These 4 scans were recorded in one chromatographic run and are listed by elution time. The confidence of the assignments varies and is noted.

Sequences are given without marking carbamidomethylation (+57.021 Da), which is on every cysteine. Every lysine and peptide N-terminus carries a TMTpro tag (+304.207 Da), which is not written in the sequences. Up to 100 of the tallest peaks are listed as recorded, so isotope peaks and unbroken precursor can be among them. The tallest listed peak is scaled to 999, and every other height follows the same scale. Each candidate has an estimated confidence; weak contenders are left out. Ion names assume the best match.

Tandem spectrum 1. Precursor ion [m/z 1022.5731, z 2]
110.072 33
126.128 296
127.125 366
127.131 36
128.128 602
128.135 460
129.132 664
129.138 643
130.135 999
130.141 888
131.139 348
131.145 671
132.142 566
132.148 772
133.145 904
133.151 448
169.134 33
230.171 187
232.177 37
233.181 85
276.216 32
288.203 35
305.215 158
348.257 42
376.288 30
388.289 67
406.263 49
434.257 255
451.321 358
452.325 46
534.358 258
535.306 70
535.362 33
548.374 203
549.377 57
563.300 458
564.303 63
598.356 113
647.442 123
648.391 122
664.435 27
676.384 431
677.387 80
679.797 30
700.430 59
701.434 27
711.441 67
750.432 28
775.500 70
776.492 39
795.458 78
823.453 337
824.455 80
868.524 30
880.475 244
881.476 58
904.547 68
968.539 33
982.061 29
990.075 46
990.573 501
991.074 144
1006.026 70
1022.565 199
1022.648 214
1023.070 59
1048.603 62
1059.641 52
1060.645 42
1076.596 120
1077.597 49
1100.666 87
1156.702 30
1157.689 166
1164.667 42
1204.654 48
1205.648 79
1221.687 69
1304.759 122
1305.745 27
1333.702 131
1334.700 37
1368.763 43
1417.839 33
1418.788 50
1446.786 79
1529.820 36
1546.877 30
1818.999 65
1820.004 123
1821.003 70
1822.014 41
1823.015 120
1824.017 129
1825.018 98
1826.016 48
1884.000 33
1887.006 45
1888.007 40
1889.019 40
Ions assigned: tag reporter at 130.14, tag reporter at 133.15, tag reporter at 130.14, tag reporter at 132.15, tag reporter at 131.15, tag reporter at 129.13, tag reporter at 129.14, tag reporter at 128.13, tag reporter at 132.14, p-CH4SO(2+) at 990.57, tag reporter at 128.14, b(2) at 563.30, tag reporter at 133.15, b(3) at 676.38, tag reporter at 127.13, y(1) at 451.32, tag reporter at 131.14, b(4) at 823.45, tag reporter at 126.13, y(2)-CH4SO at 534.36, b(1) at 434.26, b(5) at 880.48, p(2+) at 1022.57, y(8)-CH4SO at 1157.69, tag ion at 305.22, p-CH4SO(2+) iso1 at 991.07, b(9) at 1333.70, y(3)-CH4SO at 647.44, y(9)-CH4SO at 1304.76, a(3) at 648.39, b(7) at 1076.60, y(2) at 598.36, y(7)-CH4SO at 1100.67, b(4) iso1 at 824.46, b(3) iso1 at 677.39, b(10) at 1446.79, b(8) at 1205.65, a(4) at 795.46, a(2) at 535.31, y(4)-CH4SO at 775.50, y(8) at 1221.69, y(5)-CH4SO at 904.55, y(3) at 711.44, b(2) iso1 at 564.30, a(7) at 1048.60, p(2+) iso1 at 1023.07, b(5) iso1 at 881.48, a(10) at 1418.79, b(7) iso1 at 1077.60, a(1) at 406.26, y(8)-NH3 at 1204.65, y(1) iso1 at 452.33, y(9) at 1368.76, y(7) at 1164.67, b(9) iso1 at 1334.70, b(11)-CH4SO at 1529.82, tag reporter at 127.13, y(2)-CH4SO iso1 at 535.36, y(5) at 968.54, y(10)-CH4SO at 1417.84, y(11)-CH4SO at 1546.88
Top candidate: EEIFGPVQ[Deamidated]QIM[Oxidation]K
Confidence: medium
Alternatives: EEIFGPVQQ[Deamidated]IM[Oxidation]K (very low)
The site of the modification is ambiguous.

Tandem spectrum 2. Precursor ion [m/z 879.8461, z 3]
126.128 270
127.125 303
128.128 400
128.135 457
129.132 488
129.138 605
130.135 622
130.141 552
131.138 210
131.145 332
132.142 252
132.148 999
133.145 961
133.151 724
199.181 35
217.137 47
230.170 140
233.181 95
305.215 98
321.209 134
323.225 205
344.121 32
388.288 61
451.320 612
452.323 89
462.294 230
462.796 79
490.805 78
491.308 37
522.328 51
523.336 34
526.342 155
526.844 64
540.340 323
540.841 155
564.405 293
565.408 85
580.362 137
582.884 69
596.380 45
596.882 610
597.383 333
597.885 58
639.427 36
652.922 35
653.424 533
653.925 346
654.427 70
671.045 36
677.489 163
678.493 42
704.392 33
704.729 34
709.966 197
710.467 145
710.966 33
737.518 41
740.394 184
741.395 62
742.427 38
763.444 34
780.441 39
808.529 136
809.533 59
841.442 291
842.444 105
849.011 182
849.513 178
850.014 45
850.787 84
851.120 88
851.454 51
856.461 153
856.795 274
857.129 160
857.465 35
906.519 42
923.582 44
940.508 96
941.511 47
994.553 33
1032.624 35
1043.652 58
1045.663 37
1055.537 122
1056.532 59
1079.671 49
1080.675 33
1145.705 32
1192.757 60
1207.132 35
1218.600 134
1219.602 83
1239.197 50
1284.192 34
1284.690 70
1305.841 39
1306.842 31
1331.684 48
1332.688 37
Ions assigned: tag reporter at 132.15, tag reporter at 133.15, tag reporter at 133.15, tag reporter at 130.14, y(1) at 451.32, b(6)(2+) at 596.88, tag reporter at 129.14, tag reporter at 130.14, b(7)(2+) at 653.42, tag reporter at 129.13, tag reporter at 128.14, tag reporter at 128.13, b(7)(2+) iso1 at 653.93, b(6)(2+) iso1 at 597.38, tag reporter at 131.15, b(5)(2+) at 540.34, tag reporter at 127.13, y(4) at 841.44, tag reporter at 126.13, tag reporter at 132.14, b(3)(2+) at 462.29, tag reporter at 131.14, b(8)(2+) at 709.97, y(3) at 740.39, b(10)(2+) at 849.01, b(10)(2+) iso1 at 849.51, b(5)(2+) iso1 at 540.84, b(8)(2+) iso1 at 710.47, y(2) at 580.36, y(7) at 1218.60, y(6) at 1055.54, y(4) iso1 at 842.44, tag ion at 305.22, y(5) at 940.51, y(1) iso1 at 452.32, y(7) iso1 at 1219.60, b(3)(2+) iso1 at 462.80, b(4)(2+) at 490.81, b(7)(2+) iso2 at 654.43, y(3) iso1 at 741.40, b(6) at 1192.76, y(6) iso1 at 1056.53, b(6)(2+) iso2 at 597.89, b(5) at 1079.67, y(8) at 1331.68, y(5) iso1 at 941.51, b(10)(2+) iso2 at 850.01, b(3) at 923.58, b(1) at 737.52, b(7) at 1305.84, b(4)(2+) iso1 at 491.31, y(8) iso1 at 1332.69, b(5) iso1 at 1080.68, b(8)(2+) iso2 at 710.97, b(7) iso1 at 1306.84
Top candidate: KADGVLLLYDVTCEK as its M+1 isotope
Confidence: high

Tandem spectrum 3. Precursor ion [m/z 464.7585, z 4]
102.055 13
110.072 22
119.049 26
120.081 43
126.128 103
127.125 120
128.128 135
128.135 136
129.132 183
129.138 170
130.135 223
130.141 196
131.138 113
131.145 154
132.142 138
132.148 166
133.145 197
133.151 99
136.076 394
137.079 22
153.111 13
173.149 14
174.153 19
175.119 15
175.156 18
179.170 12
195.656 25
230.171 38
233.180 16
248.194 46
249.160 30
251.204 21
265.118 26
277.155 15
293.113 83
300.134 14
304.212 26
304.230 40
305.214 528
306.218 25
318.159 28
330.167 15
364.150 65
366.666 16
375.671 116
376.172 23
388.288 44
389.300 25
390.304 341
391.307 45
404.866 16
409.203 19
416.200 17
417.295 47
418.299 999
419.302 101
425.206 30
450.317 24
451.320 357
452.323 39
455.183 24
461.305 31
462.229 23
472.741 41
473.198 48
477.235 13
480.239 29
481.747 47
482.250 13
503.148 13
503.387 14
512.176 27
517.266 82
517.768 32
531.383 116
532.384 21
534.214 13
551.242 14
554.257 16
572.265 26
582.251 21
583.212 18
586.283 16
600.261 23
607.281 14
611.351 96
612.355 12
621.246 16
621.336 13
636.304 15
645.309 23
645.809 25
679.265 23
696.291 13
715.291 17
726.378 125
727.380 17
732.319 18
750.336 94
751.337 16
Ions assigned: b(1) at 418.30, tag ion at 305.21, imm Y at 136.08, y(1) at 451.32, a(1) at 390.30, tag reporter at 130.14, tag reporter at 133.15, tag reporter at 130.14, tag reporter at 129.13, tag reporter at 129.14, tag reporter at 132.15, tag reporter at 131.15, tag reporter at 132.14, tag reporter at 128.14, tag reporter at 128.13, tag reporter at 127.13, y(3)(2+) at 375.67, b(2) at 531.38, tag reporter at 131.14, tag reporter at 126.13, b(1) iso1 at 419.30, tag reporter at 133.15, y(2) at 611.35, y(3) at 750.34, int(YE) at 293.11, y(6)(2+) at 517.27, int(YEA) at 364.15, y(5)(2+) at 481.75, a(1) iso1 at 391.31, y(5)-H2O(2+) at 472.74, y(1) iso1 at 452.32, y(6)(2+) iso1 at 517.77, y(4)(2+) at 425.21, int(LY-CO) at 249.16, int(LVD[Cation:Al]C) at 512.18, int(YE-CO) at 265.12, tag ion iso1 at 306.22, y(3)(2+) iso1 at 376.17, imm Y iso1 at 137.08, b(2) iso1 at 532.38, y(3)-H2O at 732.32, y(4)-H2O(2+) at 416.20, y(3) iso1 at 751.34, y(3)-H2O(2+) at 366.67, int(LY) at 277.16, a(2) at 503.39, int(LYEA) at 477.24, imm E at 102.06, y(5)(2+) iso1 at 482.25, y(2) iso1 at 612.36
Top candidate: LLYEALVDCK plus an aluminium ion in place of three protons (+23.958 Da), site not determined
Confidence: fairly high

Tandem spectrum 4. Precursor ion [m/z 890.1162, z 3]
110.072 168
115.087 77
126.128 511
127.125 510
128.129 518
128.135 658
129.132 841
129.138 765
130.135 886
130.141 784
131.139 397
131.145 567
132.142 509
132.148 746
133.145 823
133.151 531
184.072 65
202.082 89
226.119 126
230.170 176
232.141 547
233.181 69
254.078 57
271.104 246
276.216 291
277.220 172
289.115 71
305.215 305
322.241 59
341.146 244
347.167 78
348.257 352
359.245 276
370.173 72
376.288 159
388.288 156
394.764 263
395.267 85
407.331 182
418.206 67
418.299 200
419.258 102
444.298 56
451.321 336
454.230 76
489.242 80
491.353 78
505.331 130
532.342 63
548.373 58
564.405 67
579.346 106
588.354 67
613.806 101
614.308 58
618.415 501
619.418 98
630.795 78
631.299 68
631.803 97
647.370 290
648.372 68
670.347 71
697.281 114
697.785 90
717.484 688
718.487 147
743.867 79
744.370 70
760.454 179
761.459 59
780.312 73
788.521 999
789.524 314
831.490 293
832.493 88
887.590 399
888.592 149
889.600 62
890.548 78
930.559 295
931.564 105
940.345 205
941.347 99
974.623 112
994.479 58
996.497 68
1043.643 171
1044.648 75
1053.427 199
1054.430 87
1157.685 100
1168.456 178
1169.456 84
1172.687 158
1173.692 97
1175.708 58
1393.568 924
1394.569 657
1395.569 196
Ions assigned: b(5) at 788.52, y(12) at 1393.57, tag reporter at 130.14, tag reporter at 129.13, tag reporter at 133.15, tag reporter at 130.14, tag reporter at 129.14, tag reporter at 132.15, b(4) at 717.48, tag reporter at 128.14, y(12) iso1 at 1394.57, tag reporter at 131.15, y(2) at 232.14, tag reporter at 133.15, tag reporter at 128.13, tag reporter at 126.13, tag reporter at 127.13, tag reporter at 132.14, b(3) at 618.42, b(6) at 887.59, tag reporter at 131.14, b(5) iso1 at 789.52, tag ion at 305.22, int(SNS-H2O) at 271.10, int(PQD) at 341.15, y(8) at 940.35, b(1) at 418.30, y(9) at 1053.43, y(12) iso2 at 1395.57, y(10) at 1168.46, b(6) iso1 at 888.59, b(4) iso1 at 718.49, b(2) at 505.33, int(PQ) at 226.12, y(12)(2+) at 697.28, b(7) at 974.62, b(9)-H2O at 1157.69, y(8) iso1 at 941.35, b(3) iso1 at 619.42, y(12)(2+) iso1 at 697.79, int(SN) at 202.08, y(9) iso1 at 1054.43, y(10) iso1 at 1169.46, y(5) at 489.24, y(3) at 347.17, int(PQDI) at 454.23, y(7) at 780.31, int(SNS) at 289.12, y(4) at 418.21, int(SN-H2O) at 184.07, b(6) iso2 at 889.60
Top candidate: LSLVAVSNSVPQDICCMAADGR as its M+1 isotope
Confidence: high

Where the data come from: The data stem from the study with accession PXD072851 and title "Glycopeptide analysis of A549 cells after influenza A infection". Host proteins cross-linked to influenza A haemagglutinin were knocked down by siRNA in A549 cells, and the effect on the host proteome and on haemagglutinin glycosylation after infection was measured. Full proteome and glycopeptide-enriched samples were TMT-labelled, pooled and pre-fractionated before LC-MS/MS; these runs are full-proteome fractions of one TMT set. Sample conditions: organism: Homo sapiens; influenza A virus; strain: A549; material: cells; fraction: F13. The protease here was trypsin. The fragmentation method was HCD.